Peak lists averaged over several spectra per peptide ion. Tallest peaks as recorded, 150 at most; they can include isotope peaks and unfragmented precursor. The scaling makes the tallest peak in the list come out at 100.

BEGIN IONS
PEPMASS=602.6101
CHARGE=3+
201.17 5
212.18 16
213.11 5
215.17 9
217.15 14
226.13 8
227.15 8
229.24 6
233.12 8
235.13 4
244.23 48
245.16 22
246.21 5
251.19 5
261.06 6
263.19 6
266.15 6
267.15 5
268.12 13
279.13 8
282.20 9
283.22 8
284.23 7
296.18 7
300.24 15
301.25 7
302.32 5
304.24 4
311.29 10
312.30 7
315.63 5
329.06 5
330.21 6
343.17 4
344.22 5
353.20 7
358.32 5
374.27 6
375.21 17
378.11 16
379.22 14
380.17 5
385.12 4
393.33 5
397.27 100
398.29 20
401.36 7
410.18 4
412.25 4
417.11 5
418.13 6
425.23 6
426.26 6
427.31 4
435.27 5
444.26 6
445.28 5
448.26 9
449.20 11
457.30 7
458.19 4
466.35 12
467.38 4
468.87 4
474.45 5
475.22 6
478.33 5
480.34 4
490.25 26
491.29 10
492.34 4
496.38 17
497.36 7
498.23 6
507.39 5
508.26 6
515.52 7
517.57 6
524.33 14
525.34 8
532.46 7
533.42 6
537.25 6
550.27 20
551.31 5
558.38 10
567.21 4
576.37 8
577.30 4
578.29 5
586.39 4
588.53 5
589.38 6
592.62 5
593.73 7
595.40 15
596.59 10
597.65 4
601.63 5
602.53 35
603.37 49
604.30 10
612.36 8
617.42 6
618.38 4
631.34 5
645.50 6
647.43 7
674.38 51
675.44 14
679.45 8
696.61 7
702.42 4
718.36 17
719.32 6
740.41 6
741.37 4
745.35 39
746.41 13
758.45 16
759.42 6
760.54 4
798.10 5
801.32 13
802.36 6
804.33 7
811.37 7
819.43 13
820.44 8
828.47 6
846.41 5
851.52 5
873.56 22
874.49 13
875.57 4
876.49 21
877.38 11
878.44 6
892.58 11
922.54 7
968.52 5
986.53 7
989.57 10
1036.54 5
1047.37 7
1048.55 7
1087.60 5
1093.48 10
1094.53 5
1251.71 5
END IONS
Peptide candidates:
1. Q[Gln->pyro-Glu]AITSAGTGC[Carbamidomethyl]MAALDAER (confidence 99%)
Chemical formula: C72H120N22O28S2
Theoretical neutral mass: 1804.8084 Da
Explained intensity: 27%
Bonds covered: 11 of 17
Source protein: Thioredoxin reductase (trxB, P0A9P4)
Species: Escherichia coli
Stretches of unproven order: Q1-I3, S5-G7, A13-L14, E17-R18
Ions assigned:
m/z 304.24: y2 +ER
m/z 375.21: y3 +A
m/z 490.25: y4 +D
m/z 674.38: y6 +AL
m/z 745.35: y7 +A
m/z 876.49: y8 +M
m/z 1036.54: y9 +C[Carbamidomethyl]
m/z 1093.48: y10 +G
m/z 296.18: b3 +Q[Gln->pyro-Glu]AI
m/z 397.27: b4 +T
m/z 612.36: b7 +SAG
m/z 537.25: b6-H2O
m/z 595.40: b7-NH3
m/z 268.12: a3
m/z 398.29: b4 13C
m/z 491.29: y4 13C
m/z 675.44: y6 13C
m/z 746.41: y7 13C
m/z 877.38: y8 13C
m/z 1094.53: y10 13C

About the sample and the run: This sample is of Escherichia coli origin. Fragmented by HCD. MS2 resolution: low (0.5 m/z tolerance).